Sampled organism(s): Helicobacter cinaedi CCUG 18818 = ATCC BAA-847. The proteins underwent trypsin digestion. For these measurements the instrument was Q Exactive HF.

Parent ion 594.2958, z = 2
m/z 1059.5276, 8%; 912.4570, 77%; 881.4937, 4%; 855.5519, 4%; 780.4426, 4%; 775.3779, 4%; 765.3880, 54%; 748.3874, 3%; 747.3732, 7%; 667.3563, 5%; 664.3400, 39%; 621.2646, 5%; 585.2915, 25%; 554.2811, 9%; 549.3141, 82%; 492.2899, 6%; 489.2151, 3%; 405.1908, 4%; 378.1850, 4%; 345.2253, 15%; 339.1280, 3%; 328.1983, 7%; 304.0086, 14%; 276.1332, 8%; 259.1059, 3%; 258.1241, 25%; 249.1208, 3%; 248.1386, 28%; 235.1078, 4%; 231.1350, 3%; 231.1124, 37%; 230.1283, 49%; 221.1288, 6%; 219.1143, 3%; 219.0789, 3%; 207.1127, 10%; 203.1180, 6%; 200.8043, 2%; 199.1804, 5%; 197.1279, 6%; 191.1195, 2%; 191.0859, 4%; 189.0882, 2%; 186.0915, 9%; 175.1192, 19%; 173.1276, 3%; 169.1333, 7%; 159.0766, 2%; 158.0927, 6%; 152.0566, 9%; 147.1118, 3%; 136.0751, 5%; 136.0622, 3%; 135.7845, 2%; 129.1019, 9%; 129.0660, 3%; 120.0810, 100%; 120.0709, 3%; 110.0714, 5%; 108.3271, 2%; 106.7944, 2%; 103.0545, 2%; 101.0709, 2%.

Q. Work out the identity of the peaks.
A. a1+ 101.0709, imm. F 120.0810, y1-NH3+ 158.0927, y1+ 175.1192, int(FT-CO) 221.1288, int(FT-H2O) 231.1124, a2+ 248.1386, int(FT) 249.1208, b2-H2O+ 258.1241, b2-NH3+ 259.1059, b2+ 276.1332, y3-NH3+ 328.1983, y3+ 345.2253, b3-H2O+ 405.1908, y4+ 492.2899, y5+ 549.3141, precursor-H2O++ 585.2915, b5-H2O+ 621.2646, y6+ 664.3400, y7-H2O+ 747.3732, y7+ 765.3880, y8+ 912.4570, y9+ 1059.5276

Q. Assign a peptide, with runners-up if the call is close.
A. QFFTDGFGLR 0.99